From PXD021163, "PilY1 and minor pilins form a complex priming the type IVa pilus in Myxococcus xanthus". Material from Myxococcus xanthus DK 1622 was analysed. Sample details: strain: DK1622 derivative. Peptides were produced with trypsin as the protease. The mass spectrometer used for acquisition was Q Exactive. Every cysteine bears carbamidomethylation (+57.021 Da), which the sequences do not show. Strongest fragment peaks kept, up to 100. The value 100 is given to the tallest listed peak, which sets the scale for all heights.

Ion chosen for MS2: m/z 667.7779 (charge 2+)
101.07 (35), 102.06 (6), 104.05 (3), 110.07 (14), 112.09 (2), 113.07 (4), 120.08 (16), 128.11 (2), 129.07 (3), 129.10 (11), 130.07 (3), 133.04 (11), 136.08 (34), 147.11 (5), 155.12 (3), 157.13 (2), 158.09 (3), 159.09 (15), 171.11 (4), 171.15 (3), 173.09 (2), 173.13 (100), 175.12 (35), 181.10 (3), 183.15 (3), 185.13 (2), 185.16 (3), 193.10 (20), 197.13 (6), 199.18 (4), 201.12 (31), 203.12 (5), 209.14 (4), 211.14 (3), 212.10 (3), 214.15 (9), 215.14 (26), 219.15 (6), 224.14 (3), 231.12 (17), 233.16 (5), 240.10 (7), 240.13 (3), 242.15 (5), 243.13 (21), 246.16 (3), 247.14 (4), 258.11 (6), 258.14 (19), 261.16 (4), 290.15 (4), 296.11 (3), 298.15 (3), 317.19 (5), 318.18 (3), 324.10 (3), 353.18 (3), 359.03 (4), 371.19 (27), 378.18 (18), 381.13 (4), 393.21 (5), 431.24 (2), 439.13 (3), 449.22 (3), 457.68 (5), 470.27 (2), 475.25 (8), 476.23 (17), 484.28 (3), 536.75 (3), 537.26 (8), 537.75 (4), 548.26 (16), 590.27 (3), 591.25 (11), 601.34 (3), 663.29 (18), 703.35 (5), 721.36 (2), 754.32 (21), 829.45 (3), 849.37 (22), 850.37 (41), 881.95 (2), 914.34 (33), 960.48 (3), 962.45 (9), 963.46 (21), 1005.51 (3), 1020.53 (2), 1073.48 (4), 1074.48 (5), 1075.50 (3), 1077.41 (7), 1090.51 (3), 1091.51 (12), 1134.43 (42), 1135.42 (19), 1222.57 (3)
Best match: SLGYCYDWDR
How sure: 0.99
Calculated mass: 1333.5397 Da | Intensity explained: 40% | Bonds covered: 8 of 9 | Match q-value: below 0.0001 | Protein: Leucine--tRNA ligase (leuS, Q1D366) | Residues: 114-123 | Species: Myxococcus xanthus | Order not shown by the fragments: S1-L2
Fragment ions:
175.12 y1
290.15 y2
476.23 y3
591.25 y4
754.32 y5
914.34 y6
457.68 y6++
1077.41 y7
1134.43 y8
201.12 b2
258.14 b3
158.09 y1-NH3
240.13 b3-H2O
173.13 a2
439.13 int(CYD)
112.09 R-NH3 immonium
133.04 C(cam) immonium
136.08 Y immonium
159.09 W immonium
Probable second peptide in the scan: LEQLWDACAAR, charge 2, m/z 666.82; its peaks: b2 243.13, y2 246.16, y3 317.19, b3 371.19, b4 484.28, y5 548.26, y6 663.29, y7 849.37, y8 962.45, y9 1090.51